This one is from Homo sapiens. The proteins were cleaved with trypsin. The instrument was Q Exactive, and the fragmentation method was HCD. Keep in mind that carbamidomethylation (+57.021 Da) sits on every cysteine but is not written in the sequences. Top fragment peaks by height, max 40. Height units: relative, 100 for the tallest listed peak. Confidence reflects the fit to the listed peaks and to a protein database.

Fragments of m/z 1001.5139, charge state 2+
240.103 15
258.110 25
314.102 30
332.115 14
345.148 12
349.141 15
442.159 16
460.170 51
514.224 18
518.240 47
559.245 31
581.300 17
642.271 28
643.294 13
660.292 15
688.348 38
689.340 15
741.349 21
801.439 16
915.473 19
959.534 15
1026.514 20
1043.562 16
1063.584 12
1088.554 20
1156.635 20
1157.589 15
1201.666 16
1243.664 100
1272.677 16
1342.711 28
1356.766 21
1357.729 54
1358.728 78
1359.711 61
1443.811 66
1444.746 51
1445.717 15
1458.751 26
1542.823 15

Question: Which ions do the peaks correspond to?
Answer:
- 518.240: y5
- 688.348: y7
- 801.439: y8
- 915.473: y9
- 1156.635: y11
- 1243.664: y12
- 1342.711: y13
- 1542.823: y15
- 332.115: b3
- 460.170: b4
- 559.245: b5
- 660.292: b6
- 1026.514: y10-NH3
- 314.102: b3-H2O
- 442.159: b4-H2O
- 642.271: b6-H2O
- 741.349: b7-H2O
- 240.103: internal EQ-H2O
- 258.110: internal EQ

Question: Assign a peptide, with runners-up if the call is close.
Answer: DSEQVTVSLQNLGIHAGAY [0.99]

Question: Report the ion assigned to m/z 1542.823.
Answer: m/z: 1542.823 | Ion: y15 | Description: the last 15 residues (VTVSLQNLGIHAGAY), charge 1+

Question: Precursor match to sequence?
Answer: Computed m/z 1001.4974, giving +16.4 ppm error.